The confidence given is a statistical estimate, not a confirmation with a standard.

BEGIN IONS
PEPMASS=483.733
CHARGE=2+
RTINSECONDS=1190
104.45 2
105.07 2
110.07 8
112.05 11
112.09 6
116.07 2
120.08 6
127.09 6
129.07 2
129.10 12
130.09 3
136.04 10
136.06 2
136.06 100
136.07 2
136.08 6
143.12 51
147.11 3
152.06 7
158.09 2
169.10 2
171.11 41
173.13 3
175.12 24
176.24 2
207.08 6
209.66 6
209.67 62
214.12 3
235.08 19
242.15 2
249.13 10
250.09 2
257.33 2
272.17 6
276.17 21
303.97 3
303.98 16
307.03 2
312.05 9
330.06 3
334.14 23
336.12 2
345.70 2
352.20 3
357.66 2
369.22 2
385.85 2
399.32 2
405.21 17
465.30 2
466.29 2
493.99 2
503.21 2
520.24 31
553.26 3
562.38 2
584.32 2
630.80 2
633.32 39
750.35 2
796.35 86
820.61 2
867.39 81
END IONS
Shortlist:
1. VAM(+31.99)IDETR [90%]
Formula: C38H67N11O16S; Share of listed intensity explained: 56%; Source protein: MICOS complex subunit Mic60 (Immt, Q8CAQ8); Position in protein: 644-651; Order not fixed by the main ion series: none
Fragment assignments: 175.12: y1; 276.17: y2; 405.21: y3; 520.24: y4; 633.32: y5; 796.35: y6; 867.39: y7; 171.11: b2; 334.14: b3; 158.09: y1-NH3; 503.21: y4-NH3; 143.12: a2; 207.08: int. AM(+31.99)-CO; 235.08: int. AM(+31.99); 112.09: immonium R-NH3

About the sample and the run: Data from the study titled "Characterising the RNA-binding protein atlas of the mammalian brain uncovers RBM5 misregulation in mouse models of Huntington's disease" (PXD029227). Taxonomy: Mus musculus. Proteolysis was carried out with trypsin. Which fragmentation method? HCD.